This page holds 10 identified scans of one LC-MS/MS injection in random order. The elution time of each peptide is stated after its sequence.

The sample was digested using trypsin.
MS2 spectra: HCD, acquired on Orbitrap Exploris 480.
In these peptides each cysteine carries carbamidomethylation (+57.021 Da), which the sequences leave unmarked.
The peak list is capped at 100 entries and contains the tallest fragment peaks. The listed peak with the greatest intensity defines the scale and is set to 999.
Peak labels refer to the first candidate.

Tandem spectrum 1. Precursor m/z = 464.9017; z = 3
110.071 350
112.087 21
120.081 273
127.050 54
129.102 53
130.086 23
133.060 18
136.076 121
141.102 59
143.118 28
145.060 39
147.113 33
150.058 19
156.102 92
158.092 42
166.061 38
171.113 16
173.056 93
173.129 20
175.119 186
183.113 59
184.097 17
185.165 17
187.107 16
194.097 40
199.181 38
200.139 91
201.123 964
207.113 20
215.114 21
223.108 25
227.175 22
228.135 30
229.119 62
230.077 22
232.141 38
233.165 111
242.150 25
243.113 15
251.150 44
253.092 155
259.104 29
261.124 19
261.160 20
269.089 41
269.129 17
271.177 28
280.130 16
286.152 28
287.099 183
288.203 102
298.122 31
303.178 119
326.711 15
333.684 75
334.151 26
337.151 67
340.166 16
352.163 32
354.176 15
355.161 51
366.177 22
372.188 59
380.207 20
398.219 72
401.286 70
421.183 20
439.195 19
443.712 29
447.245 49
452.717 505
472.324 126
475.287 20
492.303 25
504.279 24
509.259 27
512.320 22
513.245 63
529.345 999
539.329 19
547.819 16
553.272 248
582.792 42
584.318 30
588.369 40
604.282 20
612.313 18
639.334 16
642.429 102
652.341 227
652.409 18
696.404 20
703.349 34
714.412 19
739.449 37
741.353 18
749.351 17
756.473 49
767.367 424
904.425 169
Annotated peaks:
175.119 y(1)
232.141 y(2)
303.178 y(3)
553.272 y(5)
652.341 y(6)
767.367 y(7)
904.425 y(8)
452.717 y(8)^2
509.259 y(9)^2
582.792 y(10)^2
639.334 y(11)^2
229.119 b(2)
741.353 b(6)
158.092 y(1)-17
215.114 y(2)-17
286.152 y(3)-17
749.351 y(7)-18
443.712 y(8)-18^2
201.123 a(2)
187.107 internal-VS
233.165 internal-IF-28
251.150 internal-IH
253.092 internal-HD
261.160 internal-IF
352.163 internal-HDV
366.177 internal-IHD
398.219 internal-FIH
439.195 internal-HDVS
513.245 internal-FIHD
110.071 imm H
112.087 imm R-17
120.081 imm F
136.076 imm Y
Interpretation: DIFIHDVSYAGR
Probability: 99%
tR = 56.9 min

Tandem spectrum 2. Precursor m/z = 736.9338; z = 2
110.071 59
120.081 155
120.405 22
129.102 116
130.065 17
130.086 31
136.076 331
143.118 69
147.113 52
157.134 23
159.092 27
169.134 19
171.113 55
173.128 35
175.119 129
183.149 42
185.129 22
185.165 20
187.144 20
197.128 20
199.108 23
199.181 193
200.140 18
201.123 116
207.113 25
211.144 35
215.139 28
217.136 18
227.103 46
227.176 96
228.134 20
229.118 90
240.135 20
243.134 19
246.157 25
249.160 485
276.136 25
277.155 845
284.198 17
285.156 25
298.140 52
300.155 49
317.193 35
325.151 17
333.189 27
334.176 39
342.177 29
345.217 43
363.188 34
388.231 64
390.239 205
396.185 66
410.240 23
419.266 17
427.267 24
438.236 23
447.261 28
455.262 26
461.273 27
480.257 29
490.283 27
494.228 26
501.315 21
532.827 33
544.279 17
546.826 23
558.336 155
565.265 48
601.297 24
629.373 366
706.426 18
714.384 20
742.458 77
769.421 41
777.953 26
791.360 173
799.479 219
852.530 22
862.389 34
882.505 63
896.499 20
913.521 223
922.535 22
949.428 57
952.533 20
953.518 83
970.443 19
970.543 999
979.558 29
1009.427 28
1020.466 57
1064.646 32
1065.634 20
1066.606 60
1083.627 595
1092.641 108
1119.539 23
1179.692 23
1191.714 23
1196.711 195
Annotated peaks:
175.119 y(1)
246.157 y(2)
317.193 y(3)
388.231 y(4)
501.315 y(5)
558.336 y(6)
629.373 y(7)
742.458 y(8)
799.479 y(9)
913.521 y(10)
970.543 y(11)
1083.627 y(12)
1196.711 y(13)
277.155 b(2)
390.239 b(3)
896.499 y(10)-17
953.518 y(11)-17
1066.606 y(12)-17
1179.692 y(13)-17
714.384 b(7)-17
249.160 a(2)
157.134 internal-IA-28
185.129 internal-IA
199.181 internal-LI-28
227.176 internal-LI
284.198 internal-IIG
285.156 internal-IGN
342.177 internal-IGNG
136.076 imm Y
Interpretation: YLIIGNGIAGLAAAR
Probability: 99%
Looks chimeric with: LGVDLDRLPLVASAPEAMSEK (3+), giving y(1) 147.113, b(2) 171.113, y(3) 363.188, y(4) 494.228, y(5) 565.265, b(7) 769.421, y(7) 791.360, b(8) 882.505, y(9) 949.428, b(9) 979.558, y(10) 1020.466, b(10) 1092.641, y(11) 1119.539, b(11) 1191.714
tR = 69.4 min

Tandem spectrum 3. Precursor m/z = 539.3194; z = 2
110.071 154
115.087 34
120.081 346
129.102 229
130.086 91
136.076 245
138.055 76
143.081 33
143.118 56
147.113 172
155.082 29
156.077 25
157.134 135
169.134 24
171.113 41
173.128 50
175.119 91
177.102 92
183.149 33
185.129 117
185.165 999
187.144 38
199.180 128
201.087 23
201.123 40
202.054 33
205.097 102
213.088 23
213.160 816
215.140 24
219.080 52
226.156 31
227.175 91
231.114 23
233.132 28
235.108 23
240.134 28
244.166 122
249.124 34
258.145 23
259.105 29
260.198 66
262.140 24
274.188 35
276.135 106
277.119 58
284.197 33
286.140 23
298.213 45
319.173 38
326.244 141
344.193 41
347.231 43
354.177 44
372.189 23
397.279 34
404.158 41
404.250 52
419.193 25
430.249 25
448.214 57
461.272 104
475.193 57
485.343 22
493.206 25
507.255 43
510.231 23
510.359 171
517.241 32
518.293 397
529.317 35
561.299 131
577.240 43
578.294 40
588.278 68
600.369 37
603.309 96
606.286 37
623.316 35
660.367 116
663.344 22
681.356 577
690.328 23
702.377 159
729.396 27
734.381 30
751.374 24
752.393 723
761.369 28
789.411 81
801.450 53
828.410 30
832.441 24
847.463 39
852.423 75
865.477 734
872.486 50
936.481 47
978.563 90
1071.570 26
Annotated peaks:
147.113 y(1)
260.198 y(2)
347.231 y(3)
404.250 y(4)
461.272 y(5)
518.293 y(6)
681.356 y(7)
752.393 y(8)
865.477 y(9)
978.563 y(10)
213.160 b(2)
326.244 b(3)
397.279 b(4)
129.102 y(1)-18
130.086 y(1)-17
663.344 y(7)-18
734.381 y(8)-18
847.463 y(9)-18
185.165 a(2)
157.134 internal-LA-28
173.128 internal-SI-28
185.129 internal-LA
199.180 internal-LL-28
201.123 internal-SI
227.175 internal-LL
235.108 internal-AY
240.134 internal-GSI-18
258.145 internal-GSI
259.105 internal-GGGS
298.213 internal-LLA
136.076 imm Y
Interpretation: VLLAYGGGSIK
Probability: 99%
Looks chimeric with: AAFEVLESGR (2+), giving b(2) 143.081, y(1) 175.119, y(3) 319.173, b(4) 419.193, y(4) 448.214, y(5) 561.299, y(6) 660.367, y(7) 789.411, y(8) 936.481
tR = 55.4 min

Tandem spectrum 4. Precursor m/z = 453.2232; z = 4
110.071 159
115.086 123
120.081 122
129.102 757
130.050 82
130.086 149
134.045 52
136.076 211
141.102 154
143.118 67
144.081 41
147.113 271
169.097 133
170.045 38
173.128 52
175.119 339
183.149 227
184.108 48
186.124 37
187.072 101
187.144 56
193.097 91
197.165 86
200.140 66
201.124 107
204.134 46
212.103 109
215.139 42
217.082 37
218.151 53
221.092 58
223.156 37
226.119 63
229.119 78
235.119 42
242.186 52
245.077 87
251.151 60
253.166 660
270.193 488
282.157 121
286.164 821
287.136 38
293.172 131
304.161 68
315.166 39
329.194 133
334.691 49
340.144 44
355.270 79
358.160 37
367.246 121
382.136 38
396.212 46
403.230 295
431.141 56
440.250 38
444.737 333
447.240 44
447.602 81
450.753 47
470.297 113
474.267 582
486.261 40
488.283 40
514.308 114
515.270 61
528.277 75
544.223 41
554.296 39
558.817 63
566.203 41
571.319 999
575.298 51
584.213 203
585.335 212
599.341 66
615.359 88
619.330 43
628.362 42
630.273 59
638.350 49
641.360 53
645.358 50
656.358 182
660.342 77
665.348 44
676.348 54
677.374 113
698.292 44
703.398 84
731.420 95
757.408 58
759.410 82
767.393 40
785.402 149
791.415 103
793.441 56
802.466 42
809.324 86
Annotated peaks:
175.119 y(1)
329.194 y(3)
514.308 y(5)
677.374 y(6)
791.415 y(7)
396.212 y(7)^2
444.737 y(8)^2
340.144 b(3)
584.213 b(5)
809.324 b(7)
660.342 y(6)-17
566.203 b(5)-18
110.071 imm H
136.076 imm Y
Interpretation: AMHEDPQIPNYGKPGR
Probability: 99%
Looks chimeric with: KILDEGEPAVER (3+), giving b(2) 242.186, y(2) 304.161, b(3) 355.270, y(3) 403.230, b(4) 470.297, y(4) 474.267, y(5) 571.319, b(5) 599.341, b(6) 656.358, b(7) 785.402
tR = 44.6 min

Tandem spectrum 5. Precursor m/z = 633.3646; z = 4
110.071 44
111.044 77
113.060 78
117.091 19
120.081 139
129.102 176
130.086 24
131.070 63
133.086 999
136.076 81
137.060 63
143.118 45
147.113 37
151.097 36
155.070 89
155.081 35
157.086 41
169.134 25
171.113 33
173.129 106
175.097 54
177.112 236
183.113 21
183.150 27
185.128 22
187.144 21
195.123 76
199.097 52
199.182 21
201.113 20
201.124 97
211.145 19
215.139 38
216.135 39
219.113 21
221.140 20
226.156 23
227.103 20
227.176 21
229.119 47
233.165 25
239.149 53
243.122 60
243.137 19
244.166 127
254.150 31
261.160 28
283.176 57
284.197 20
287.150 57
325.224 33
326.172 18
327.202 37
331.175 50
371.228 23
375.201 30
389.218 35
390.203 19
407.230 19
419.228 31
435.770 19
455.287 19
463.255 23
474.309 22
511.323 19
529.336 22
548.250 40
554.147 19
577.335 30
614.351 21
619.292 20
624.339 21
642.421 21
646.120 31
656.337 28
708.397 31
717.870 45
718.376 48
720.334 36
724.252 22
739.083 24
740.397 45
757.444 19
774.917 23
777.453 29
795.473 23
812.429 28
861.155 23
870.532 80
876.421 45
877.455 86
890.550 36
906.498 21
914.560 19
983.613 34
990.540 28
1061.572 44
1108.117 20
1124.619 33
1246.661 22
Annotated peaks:
147.113 y(1)
244.166 y(2)
407.230 y(3)
577.335 y(5)
740.397 y(6)
877.455 y(7)
990.540 y(8)
1061.572 y(9)
1246.661 y(11)
717.870 y(13)^2
777.453 y(21)^3
201.124 b(2)
529.336 b(5)
642.421 b(6)
870.532 b(8)
435.770 b(8)^2
983.613 b(9)
129.102 y(1)-18
130.086 y(1)-17
226.156 y(2)-18
389.218 y(3)-18
390.203 y(3)-17
183.113 b(2)-18
511.323 b(5)-18
173.129 a(2)
455.287 internal-LVEI
110.071 imm H
136.076 imm Y
718.376 y(13)^2+i
Interpretation: ISLSKLVEILSTNAAIHYGLYPK
Probability: 99%
tR = 75.7 min

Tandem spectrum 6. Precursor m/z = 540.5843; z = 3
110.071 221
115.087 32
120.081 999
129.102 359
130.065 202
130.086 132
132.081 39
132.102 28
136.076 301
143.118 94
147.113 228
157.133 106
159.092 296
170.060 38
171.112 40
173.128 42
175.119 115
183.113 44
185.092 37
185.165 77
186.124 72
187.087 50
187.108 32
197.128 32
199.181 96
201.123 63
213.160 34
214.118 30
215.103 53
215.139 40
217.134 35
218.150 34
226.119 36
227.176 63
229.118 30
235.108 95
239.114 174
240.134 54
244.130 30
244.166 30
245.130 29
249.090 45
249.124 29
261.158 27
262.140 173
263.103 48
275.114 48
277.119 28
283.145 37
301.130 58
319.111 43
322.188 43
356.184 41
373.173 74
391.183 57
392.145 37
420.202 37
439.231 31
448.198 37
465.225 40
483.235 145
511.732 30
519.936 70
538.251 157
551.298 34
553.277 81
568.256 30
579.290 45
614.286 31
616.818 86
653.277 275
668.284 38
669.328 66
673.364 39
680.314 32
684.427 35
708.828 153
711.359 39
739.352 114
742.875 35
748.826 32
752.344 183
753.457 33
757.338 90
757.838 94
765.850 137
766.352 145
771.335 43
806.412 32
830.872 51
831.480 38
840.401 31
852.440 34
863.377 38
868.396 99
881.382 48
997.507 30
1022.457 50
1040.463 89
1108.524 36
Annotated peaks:
147.113 y(1)
262.140 y(2)
391.183 y(3)
538.251 y(4)
653.277 y(5)
752.344 y(6)
881.382 y(7)
439.231 b(3)
553.277 b(5)
739.352 b(6)
868.396 b(7)
129.102 y(1)-18
130.086 y(1)-17
244.130 y(2)-18
373.173 y(3)-18
187.087 y(3)-18^2
863.377 y(7)-18
711.359 a(6)
840.401 a(7)
187.108 internal-VD-28
201.123 internal-EV-28
215.103 internal-VD
229.118 internal-EV
235.108 internal-DF-28
249.124 internal-FE-28
263.103 internal-DF
277.119 internal-FE
301.130 internal-GGW
392.145 internal-DFE
448.198 internal-FGGW
120.081 imm F
136.076 imm Y
159.092 imm W
Interpretation: KYFGGWEVDFEDK
Probability: 99%
tR = 61.0 min

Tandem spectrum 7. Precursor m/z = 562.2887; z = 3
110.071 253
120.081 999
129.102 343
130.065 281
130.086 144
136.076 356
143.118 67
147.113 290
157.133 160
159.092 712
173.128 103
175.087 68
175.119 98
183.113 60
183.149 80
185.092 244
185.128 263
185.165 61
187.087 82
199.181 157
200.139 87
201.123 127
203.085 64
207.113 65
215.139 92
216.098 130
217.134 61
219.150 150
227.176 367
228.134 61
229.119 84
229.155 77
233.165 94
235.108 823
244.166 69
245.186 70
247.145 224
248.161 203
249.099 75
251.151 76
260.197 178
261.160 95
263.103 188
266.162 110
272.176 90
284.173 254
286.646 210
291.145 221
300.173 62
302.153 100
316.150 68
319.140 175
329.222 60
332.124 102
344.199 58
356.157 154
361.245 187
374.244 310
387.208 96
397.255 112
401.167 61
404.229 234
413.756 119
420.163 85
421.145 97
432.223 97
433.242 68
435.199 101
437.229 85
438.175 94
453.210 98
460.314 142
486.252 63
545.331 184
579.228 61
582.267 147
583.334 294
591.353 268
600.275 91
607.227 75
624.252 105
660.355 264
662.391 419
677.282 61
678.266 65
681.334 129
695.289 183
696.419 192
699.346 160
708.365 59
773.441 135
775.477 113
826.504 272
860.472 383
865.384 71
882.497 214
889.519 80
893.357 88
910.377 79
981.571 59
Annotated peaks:
147.113 y(1)
248.161 y(2)
361.245 y(3)
460.314 y(4)
591.353 y(5)
662.391 y(6)
775.477 y(7)
889.519 y(8)
438.175 b(4)
624.252 b(5)
695.289 b(6)
910.377 b(8)
129.102 y(1)-18
130.086 y(1)-17
249.099 b(2)-17
420.163 b(4)-18
421.145 b(4)-17
607.227 b(5)-17
677.282 b(6)-18
678.266 b(6)-17
893.357 b(8)-17
302.153 internal-AMV
344.199 internal-MVL
110.071 imm H
159.092 imm W
Interpretation: QHGDWATNLAMVLTK
Probability: 99%
tR = 67.3 min

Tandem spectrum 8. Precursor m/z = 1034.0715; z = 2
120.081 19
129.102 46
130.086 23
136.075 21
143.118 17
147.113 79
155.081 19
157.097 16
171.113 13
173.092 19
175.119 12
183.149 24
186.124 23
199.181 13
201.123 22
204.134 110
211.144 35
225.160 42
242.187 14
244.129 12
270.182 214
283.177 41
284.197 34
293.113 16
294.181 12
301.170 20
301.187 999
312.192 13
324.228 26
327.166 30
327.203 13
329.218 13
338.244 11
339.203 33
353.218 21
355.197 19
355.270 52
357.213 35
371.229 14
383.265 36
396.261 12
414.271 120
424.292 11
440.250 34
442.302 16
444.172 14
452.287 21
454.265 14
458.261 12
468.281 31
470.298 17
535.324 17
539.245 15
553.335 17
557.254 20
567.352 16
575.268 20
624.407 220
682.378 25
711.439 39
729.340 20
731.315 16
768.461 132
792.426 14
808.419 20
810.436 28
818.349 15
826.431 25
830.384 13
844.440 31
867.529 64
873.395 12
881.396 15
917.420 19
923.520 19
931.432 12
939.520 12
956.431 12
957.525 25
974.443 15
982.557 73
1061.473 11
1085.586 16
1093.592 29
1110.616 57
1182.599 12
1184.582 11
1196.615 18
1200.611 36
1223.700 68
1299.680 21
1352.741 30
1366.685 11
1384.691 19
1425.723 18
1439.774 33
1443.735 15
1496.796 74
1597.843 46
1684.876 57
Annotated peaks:
147.113 y(1)
204.134 y(2)
301.187 y(3)
414.271 y(4)
624.407 y(6)
711.439 y(7)
768.461 y(8)
867.529 y(9)
982.557 y(10)
1110.616 y(11)
1223.700 y(12)
1352.741 y(13)
1439.774 y(14)
1496.796 y(15)
1597.843 y(16)
1684.876 y(17)
157.097 b(2)
270.182 b(3)
383.265 b(4)
470.298 b(5)
844.440 b(9)
957.525 b(10)
1085.586 b(11)
1200.611 b(12)
1299.680 b(13)
1443.735 b(15)
130.086 y(1)-17
186.124 y(2)-18
283.177 y(3)-18
396.261 y(4)-18
1093.592 y(11)-17
452.287 b(5)-18
553.335 b(6)-18
826.431 b(9)-18
939.520 b(10)-18
1182.599 b(12)-18
1425.723 b(15)-18
129.102 a(2)
242.187 a(3)
355.270 a(4)
442.302 a(5)
143.118 internal-GI-28
155.081 internal-PG
171.113 internal-GI
183.149 internal-PL-28
201.123 internal-LS
211.144 internal-PL
244.129 internal-VGS
284.197 internal-GIL
324.228 internal-PLL
355.197 internal-GSPL
371.229 internal-GILS
Interpretation: VGILSTGSELQDVGSPLLPGK
Probability: 99%
tR = 69.6 min

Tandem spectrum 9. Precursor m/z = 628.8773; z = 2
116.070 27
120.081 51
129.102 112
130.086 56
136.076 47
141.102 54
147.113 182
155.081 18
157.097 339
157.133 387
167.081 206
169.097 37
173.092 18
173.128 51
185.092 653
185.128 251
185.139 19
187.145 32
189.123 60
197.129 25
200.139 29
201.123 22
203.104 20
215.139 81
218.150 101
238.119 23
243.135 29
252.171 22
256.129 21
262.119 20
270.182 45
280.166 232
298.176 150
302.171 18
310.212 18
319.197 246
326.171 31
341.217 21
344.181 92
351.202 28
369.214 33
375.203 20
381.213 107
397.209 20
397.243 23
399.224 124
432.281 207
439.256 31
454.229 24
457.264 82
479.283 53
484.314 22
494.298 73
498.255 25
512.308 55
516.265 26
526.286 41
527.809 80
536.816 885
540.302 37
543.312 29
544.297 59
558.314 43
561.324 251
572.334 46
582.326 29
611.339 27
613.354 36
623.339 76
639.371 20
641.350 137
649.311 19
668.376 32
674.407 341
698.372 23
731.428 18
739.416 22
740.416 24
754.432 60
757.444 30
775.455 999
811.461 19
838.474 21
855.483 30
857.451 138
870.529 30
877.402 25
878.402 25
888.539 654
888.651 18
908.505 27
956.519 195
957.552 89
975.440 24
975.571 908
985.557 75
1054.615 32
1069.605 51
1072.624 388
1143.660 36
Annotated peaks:
147.113 y(1)
218.150 y(2)
319.197 y(3)
432.281 y(4)
561.324 y(5)
674.407 y(6)
775.455 y(7)
888.539 y(8)
975.571 y(9)
1072.624 y(10)
536.816 y(10)^2
1143.660 y(11)
572.334 y(11)^2
185.128 b(2)
369.214 b(4)
129.102 y(1)-18
130.086 y(1)-17
200.139 y(2)-18
201.123 y(2)-17
302.171 y(3)-17
543.312 y(5)-18
544.297 y(5)-17
757.444 y(7)-18
870.529 y(8)-18
957.552 y(9)-18
479.283 y(9)-18^2
1054.615 y(10)-18
527.809 y(10)-18^2
351.202 b(4)-18
157.133 a(2)
341.217 a(4)
141.102 internal-AP-28
155.081 internal-TA-18
157.097 internal-PS-28
167.081 internal-PS-18
169.097 internal-AP
173.092 internal-TA
185.092 internal-PS
187.145 internal-IT-28
197.129 internal-IT-18
215.139 internal-IT
238.119 internal-APS-18
243.135 internal-LE
256.129 internal-APS
280.166 internal-PSI-18
298.176 internal-PSI
326.171 internal-TLE-18
344.181 internal-TLE
399.224 internal-PSIT
457.264 internal-ITLE
512.308 internal-PSITL
641.350 internal-PSITLE
Interpretation: IAPSITLEITAK
Probability: 99%
tR = 61.7 min

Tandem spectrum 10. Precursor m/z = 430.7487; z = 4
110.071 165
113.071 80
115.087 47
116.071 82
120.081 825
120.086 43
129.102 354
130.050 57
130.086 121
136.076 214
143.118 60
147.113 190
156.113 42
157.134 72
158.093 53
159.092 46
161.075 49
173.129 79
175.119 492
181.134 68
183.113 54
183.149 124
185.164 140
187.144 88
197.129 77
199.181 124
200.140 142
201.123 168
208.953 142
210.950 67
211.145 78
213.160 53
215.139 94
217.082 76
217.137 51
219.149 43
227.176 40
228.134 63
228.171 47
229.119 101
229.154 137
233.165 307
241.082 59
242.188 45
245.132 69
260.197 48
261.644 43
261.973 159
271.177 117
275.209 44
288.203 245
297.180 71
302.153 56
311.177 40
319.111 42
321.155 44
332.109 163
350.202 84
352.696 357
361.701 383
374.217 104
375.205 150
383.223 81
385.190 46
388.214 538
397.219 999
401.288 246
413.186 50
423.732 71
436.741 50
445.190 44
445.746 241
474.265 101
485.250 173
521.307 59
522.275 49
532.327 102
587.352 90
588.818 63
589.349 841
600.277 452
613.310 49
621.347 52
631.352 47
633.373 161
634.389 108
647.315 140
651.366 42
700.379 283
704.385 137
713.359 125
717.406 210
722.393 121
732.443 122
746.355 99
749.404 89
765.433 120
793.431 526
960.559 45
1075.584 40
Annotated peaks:
175.119 y(1)
288.203 y(2)
401.288 y(3)
532.327 y(4)
589.349 y(5)
717.406 y(6)
522.275 b(4)
261.644 b(4)^2
621.347 b(5)
311.177 b(5)^2
722.393 b(6)
361.701 b(6)^2
793.431 b(7)
397.219 b(7)^2
445.746 b(8)^2
158.093 y(1)-17
271.177 y(2)-17
700.379 y(6)-17
704.385 b(6)-18
352.696 b(6)-18^2
388.214 b(7)-18^2
436.741 b(8)-18^2
765.433 a(7)
173.129 internal-VT-28
183.113 internal-VT-18
183.149 internal-PL-28
199.181 internal-IL-28
201.123 internal-VT
211.145 internal-PL
217.137 internal-MI-28
227.176 internal-IL
229.119 internal-VE
245.132 internal-MI
302.153 internal-GMI
110.071 imm H
Interpretation: HRVEVTAPLQGMILR
Probability: 99%
tR = 58.4 min